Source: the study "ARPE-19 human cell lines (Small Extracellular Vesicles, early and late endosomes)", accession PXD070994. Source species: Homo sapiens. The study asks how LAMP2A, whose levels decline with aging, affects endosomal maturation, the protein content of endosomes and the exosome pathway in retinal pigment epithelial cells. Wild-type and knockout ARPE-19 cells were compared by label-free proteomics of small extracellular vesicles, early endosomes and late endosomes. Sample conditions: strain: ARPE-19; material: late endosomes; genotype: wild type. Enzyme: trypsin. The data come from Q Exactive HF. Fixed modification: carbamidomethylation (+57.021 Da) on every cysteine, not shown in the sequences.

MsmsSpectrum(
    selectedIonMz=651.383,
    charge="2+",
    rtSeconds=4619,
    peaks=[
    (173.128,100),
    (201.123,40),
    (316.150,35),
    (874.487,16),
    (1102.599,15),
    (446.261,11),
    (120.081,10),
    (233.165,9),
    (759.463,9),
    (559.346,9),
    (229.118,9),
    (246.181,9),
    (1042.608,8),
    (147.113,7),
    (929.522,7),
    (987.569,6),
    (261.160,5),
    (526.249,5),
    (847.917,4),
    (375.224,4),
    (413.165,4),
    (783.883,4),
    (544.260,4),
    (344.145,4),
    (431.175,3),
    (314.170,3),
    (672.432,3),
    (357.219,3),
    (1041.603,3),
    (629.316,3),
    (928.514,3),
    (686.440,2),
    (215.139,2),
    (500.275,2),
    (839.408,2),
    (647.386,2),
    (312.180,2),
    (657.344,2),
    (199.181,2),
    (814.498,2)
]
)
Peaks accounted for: 928.51 is y8, 1041.60 is y9, 261.16 is b2, 233.17 is a2, 120.08 is immonium F
Interpretation: FLLDQVQLGLR (60%); or something else (40%)
Measured neutral mass: 1300.751 Da
Another precursor seems to contribute: SLDLDSIIAEVK (2+), giving 147.11 is y1, 201.12 is b2, 246.18 is y2, 316.15 is b3, 375.22 is y3, 446.26 is y4, 544.26 is b5, 559.35 is y5, 672.43 is y6, 759.46 is y7, 874.49 is y8, 987.57 is y9, 1102.60 is y10